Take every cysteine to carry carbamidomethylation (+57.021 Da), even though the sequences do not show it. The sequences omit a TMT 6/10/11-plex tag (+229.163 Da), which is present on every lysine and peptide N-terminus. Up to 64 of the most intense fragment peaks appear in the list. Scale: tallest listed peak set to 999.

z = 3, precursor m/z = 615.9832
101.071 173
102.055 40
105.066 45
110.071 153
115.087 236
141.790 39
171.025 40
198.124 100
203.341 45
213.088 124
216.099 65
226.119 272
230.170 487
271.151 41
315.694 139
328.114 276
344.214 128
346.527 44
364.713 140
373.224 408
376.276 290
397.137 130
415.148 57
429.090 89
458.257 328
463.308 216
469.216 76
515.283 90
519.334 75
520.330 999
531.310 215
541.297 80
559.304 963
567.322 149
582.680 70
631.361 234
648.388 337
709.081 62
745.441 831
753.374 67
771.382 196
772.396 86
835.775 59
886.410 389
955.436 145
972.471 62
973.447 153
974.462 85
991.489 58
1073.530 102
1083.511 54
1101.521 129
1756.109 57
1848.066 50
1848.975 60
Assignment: NNTPDDSQPQGSK
Confidence in the match: 99%
PTMs: only the fixed ones
Source protein: GPRIN family member 3 (Gprin3, A0ABK0LZG4)
Neutral mass: 1844.928 Da
Residues the ladder does not order: P4-D5
Explained peaks:
| m/z | ion |
|---|---|
| 101.071 | immonium Q |
| 198.124 | int QP-CO |
| 213.088 | int PD |
| 216.099 | int NT |
| 226.119 | int QP |
| 230.170 | intact tag |
| 315.694 | y4-H2O++ |
| 328.114 | int PDD |
| 344.214 | b1 |
| 364.713 | y5-NH3++ |
| 373.224 | y5++ |
| 376.276 | y1 |
| 415.148 | int PDDS |
| 458.257 | b2 |
| 463.308 | y2 |
| 520.330 | y3 |
| 531.310 | a3 |
| 541.297 | b3-H2O |
| 559.304 | b3 |
| 631.361 | y4-NH3 |
| 648.388 | y4 |
| 745.441 | y5 |
| 753.374 | b5-H2O |
| 771.382 | b5 |
| 886.410 | b6 |
| 955.436 | b7-H2O |
| 973.447 | b7 |

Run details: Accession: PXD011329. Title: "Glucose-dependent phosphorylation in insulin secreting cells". Sample species: Rattus norvegicus. Recorded for this sample: strain: INS-1E; material: cell lysate; medium: Krebs-Ringer bicarbonate HEPES buffer; extract: TiO2 phosphopeptide-enriched; multiplexed conditions: high glucose 16.7 mM and low glucose 2.5 mM at 5, 30 and 60 min. Digestion: trypsin. Tandem mass spectra were obtained on LTQ Orbitrap Elite.